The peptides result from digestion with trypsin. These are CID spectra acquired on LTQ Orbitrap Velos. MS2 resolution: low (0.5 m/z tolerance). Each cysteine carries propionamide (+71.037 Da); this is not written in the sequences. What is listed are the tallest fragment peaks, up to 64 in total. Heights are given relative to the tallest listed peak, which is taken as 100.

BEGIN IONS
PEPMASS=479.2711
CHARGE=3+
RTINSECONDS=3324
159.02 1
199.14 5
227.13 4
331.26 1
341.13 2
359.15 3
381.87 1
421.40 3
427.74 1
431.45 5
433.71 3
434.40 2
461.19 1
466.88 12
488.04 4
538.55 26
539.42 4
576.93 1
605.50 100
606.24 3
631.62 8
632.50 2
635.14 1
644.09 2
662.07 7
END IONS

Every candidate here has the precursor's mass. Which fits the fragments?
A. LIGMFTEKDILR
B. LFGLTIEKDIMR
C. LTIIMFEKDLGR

Candidate A. The b and y ions that match come to 7 for A, 4 for B and 3 for C.

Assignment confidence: almost certain, 99%
Fragment assignments: 199.14 a2, 227.13 b2, 605.50 y10++, 631.62 b11++, 662.07 y11++